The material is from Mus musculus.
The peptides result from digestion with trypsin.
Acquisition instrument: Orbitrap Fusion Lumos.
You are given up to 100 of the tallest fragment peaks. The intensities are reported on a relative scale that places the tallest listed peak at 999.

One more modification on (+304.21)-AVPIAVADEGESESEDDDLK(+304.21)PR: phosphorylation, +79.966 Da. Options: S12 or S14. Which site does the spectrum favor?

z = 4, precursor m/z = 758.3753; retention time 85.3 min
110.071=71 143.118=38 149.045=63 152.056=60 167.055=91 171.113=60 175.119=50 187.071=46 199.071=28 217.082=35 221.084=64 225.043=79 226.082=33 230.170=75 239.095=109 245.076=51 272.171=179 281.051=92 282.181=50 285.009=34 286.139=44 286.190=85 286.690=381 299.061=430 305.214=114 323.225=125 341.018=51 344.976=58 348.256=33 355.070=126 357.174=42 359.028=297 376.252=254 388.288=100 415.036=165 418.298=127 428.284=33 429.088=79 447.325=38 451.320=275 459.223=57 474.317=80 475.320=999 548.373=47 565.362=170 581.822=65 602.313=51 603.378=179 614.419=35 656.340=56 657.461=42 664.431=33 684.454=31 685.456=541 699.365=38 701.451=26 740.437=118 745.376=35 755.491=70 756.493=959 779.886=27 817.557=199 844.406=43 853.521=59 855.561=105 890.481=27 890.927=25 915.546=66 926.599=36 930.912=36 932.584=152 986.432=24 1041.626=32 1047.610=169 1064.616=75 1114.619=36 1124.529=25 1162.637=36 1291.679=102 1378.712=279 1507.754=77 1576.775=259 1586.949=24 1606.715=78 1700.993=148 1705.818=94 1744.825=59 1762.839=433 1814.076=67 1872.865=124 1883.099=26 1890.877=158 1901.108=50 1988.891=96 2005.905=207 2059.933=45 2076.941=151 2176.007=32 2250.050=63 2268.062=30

The position is S12, as in (+304.21)-AVPIAVADEGES(+79.97)ESEDDDLK(+304.21)PR. Take y9 at 1378.712 and y10 at 1507.754: this evidence fits S12 and not S14.

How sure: very high
Peak labels:
ion	m/z
y1	175.119
y2	272.171
y4	817.557
y5	932.584
y6	1047.610
y7	1162.637
y7^2	581.822
y8	1291.679
y9	1378.712
y10	1507.754
y13^2	930.912
b1	376.252
b2	475.320
b4	685.456
b5	756.493
b6	855.561
b7	926.599
b8	1041.626
y10-H2O^2	745.376
y11-H3PO4	1576.775
y12-H3PO4	1705.818
y13-H3PO4	1762.839
y14-H2O^2	986.432
y18-H3PO4^2	1124.529
a1	348.256
a2	447.325
a4	657.461
internal AV-CO	143.118
internal AV	171.113
internal AD	187.071
internal ES-H2O	199.071
internal ES	217.082
internal DE	245.076
internal PIA	282.181
internal VAD	286.139
internal AVAD	357.174
tag ion	305.214